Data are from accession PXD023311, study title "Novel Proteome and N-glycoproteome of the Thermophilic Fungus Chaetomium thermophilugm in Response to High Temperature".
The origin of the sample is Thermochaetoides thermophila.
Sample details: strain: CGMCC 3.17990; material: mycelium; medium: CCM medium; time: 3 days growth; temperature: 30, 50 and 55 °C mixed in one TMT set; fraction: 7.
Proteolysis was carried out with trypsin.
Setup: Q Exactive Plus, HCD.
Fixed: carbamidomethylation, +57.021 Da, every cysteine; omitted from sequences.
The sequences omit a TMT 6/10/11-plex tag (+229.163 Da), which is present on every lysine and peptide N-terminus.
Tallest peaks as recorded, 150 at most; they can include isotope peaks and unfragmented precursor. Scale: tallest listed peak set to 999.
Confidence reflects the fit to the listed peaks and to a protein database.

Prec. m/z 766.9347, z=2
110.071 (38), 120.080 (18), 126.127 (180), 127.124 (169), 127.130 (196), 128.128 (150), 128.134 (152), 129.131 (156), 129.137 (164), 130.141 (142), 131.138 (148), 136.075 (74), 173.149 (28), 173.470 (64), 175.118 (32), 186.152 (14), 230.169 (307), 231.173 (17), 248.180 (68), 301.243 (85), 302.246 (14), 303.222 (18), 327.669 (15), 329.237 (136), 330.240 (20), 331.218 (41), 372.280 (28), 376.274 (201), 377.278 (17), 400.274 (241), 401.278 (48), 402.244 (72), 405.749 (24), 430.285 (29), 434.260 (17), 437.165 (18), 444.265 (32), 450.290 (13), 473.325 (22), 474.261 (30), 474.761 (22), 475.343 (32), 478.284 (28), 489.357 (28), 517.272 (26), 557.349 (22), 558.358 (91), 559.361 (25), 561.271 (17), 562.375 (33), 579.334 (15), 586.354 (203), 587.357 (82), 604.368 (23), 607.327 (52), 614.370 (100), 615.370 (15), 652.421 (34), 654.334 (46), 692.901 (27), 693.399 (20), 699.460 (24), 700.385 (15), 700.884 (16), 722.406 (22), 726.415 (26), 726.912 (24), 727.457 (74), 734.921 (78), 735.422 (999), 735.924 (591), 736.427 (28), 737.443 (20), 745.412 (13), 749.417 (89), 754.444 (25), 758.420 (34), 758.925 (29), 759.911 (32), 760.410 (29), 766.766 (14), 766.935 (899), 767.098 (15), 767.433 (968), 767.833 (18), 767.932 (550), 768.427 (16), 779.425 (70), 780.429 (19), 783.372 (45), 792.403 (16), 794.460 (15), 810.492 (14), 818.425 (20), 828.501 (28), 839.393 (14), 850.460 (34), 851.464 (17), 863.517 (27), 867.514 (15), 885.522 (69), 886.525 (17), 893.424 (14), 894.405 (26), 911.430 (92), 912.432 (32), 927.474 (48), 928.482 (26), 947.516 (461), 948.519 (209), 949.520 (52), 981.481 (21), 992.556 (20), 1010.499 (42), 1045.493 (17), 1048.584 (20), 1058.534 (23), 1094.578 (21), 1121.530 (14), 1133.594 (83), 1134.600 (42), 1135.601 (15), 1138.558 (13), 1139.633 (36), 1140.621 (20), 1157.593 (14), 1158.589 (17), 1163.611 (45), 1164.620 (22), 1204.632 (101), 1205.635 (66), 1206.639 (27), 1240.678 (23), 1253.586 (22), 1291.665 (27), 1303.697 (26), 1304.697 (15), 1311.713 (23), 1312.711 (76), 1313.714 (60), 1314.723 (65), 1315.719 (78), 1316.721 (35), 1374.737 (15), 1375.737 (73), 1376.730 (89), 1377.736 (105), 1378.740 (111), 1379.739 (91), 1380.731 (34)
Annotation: 376.274 is y(1) +K, 475.343 is y(2) +V, 562.375 is y(3) +S, 722.406 is y(4) +C, 779.425 is y(5) +G, 850.460 is y(6) +A, 947.516 is y(7) +P, 474.261 is y(7) 2+, 1133.594 is y(8) +W, 1204.632 is y(9) +A, 329.237 is b(1) +V, 400.274 is b(2) +A, 586.354 is b(3) +W, 754.444 is b(5) +PA, 1058.534 is b(8) +GCS, 1157.593 is b(9) +V, 301.243 is a(1), 372.280 is a(2), 558.358 is a(3), 758.420 is precursor-NH3 2+, 766.935 is precursor 2+, 230.169 is cleaved tag, 126.127 is tag reporter, 127.124 is tag reporter, 127.130 is tag reporter, 128.128 is tag reporter, 128.134 is tag reporter, 129.131 is tag reporter, 129.137 is tag reporter, 130.141 is tag reporter, 131.138 is tag reporter, 231.173 is cleaved tag isotope, 302.246 is a(1) isotope, 330.240 is b(1) isotope, 377.278 is y(1) isotope, 401.278 is b(2) isotope, 474.761 is y(7) 2+ isotope, 559.361 is a(3) isotope, 587.357 is b(3) isotope, 758.925 is precursor-NH3 2+ isotope, 767.433 is precursor 2+ isotope, 767.932 is precursor 2+ 2nd isotope, 768.427 is precursor 2+ 3rd isotope, 780.429 is y(5) isotope, 851.464 is y(6) isotope, 948.519 is y(7) isotope, 949.520 is y(7) 2nd isotope, 1134.600 is y(8) isotope, 1135.601 is y(8) 2nd isotope, 1158.589 is b(9) isotope, 1205.635 is y(9) isotope, 1206.639 is y(9) 2nd isotope
Hits:
1) VAWPAGCSVK | 0.99
Modifications: only the fixed ones
Elemental formula: C64[13C]8H115N15[15N]2O17S
Precursor error: -2.5 ppm
Source protein: Zinc-binding domain-containing protein (CTHT_0062850, G0SE85)
Location: 651-660
Residues whose order the peaks leave open: none
Probably co-isolated: VDLGITGYDQVQEHDAGVR [z=3] - 175.118 is y(1), 402.244 is y(4), 444.265 is b(2), 517.272 is y(5), 557.349 is b(3), 614.370 is b(4), 654.334 is y(6), 727.457 is b(5), 783.372 is y(7), 828.501 is b(6), 885.522 is b(7), 911.430 is y(8), 1010.499 is y(9), 1048.584 is b(8), 1138.558 is y(10), 1163.611 is b(9), 1253.586 is y(11), 1291.665 is b(10)